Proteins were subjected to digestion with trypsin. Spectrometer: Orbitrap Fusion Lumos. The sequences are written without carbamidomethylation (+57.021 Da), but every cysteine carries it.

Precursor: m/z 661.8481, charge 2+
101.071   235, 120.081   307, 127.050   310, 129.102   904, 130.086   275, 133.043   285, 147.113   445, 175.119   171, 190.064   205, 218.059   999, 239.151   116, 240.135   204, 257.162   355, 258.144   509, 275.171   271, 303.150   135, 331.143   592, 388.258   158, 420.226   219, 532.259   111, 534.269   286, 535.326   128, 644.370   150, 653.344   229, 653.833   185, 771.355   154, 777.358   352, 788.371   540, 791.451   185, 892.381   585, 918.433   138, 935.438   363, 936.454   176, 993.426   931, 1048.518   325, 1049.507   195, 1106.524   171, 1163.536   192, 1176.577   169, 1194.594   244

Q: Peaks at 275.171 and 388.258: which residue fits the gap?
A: Gap of 113.087 observed, consistent with residue mass 113.084 for leucine or isoleucine (L/I).

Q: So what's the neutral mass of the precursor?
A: M = (m/z − 1.00728) × 2 = 1321.682 Da.

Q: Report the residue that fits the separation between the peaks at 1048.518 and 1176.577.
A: Peak-to-peak difference 128.059; matches glutamine (Q), residue mass 128.059.

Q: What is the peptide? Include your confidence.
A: KGNTMQQFLQK
Confidence in the match: secure, 99%

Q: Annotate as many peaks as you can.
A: Q immonium (101.071), F immonium (120.081), y(1)-H2O (129.102), y(1)-NH3 (130.086), y(1) (147.113), y(2)-H2O (257.162), y(2)-NH3 (258.144), y(2) (275.171), y(3) (388.258), b(5) (532.259), y(4) (535.326), p-NH3(2+) (653.344), b(7)-NH3 (771.355), b(7) (788.371), y(6) (791.451), b(8) (935.438), b(9) (1048.518), b(10) (1176.577), y(10) (1194.594)
Probable co-eluting peptide: CGLTDNENCLK [z=2] - b(2) (218.059), b(3) (331.143), y(3) (420.226), y(4) (534.269), y(6) (777.358), y(7) (892.381), y(8) (993.426), y(10) (1163.536)